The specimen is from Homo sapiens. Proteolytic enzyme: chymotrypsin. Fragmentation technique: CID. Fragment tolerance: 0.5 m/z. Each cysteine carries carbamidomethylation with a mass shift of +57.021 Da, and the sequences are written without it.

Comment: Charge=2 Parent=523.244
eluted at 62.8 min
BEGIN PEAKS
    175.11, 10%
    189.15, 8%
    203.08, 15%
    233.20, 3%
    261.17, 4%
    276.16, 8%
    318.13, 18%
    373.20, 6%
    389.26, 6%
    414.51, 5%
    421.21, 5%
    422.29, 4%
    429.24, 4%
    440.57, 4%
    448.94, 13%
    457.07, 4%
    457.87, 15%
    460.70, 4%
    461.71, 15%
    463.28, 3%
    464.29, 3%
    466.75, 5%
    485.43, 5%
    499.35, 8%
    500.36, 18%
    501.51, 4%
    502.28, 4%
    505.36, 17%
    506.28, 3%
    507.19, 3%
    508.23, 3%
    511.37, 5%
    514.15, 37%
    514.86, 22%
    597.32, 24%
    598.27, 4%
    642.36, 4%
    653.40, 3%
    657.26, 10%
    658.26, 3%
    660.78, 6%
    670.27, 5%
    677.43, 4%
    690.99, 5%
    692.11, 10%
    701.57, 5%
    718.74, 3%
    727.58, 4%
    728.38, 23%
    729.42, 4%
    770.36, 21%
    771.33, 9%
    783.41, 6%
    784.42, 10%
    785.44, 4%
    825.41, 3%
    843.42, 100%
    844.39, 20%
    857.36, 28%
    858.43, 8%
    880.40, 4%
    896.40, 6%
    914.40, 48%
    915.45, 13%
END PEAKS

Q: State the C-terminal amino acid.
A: Leucine or isoleucine, symbol L/I.

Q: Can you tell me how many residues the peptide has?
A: It contains 10 residues.

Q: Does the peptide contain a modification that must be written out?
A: Negative.

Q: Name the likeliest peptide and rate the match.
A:
  MADMAHISGL - 99%

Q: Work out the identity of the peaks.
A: 189.15: y2, 276.16: y3, 389.26: y4, 597.32: y6, 728.38: y7, 843.42: y8, 203.08: b2, 318.13: b3, 657.26: b6, 770.36: b7, 857.36: b8, 508.23: y5-H2O, 825.41: y8-H2O, 175.11: a2, 421.21: a4, 457.87: y9^2 or b9^2, 914.40: y9 or b9, 514.15: precursor-H2O^2, 598.27: y6 isotope, 658.26: b6 isotope, 729.42: y7 isotope, 771.33: b7 isotope, 844.39: y8 isotope, 858.43: b8 isotope

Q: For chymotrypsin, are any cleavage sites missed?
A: Zero missed sites.

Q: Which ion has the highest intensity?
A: m/z 843.42: y8, the last 8 residues (DMAHISGL), charge 1+.

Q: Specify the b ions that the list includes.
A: b2, b3, b6, b7 and b8.

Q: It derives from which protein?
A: Serine hydroxymethyltransferase, cytosolic (SHMT1, P34896), residues 226 to 235.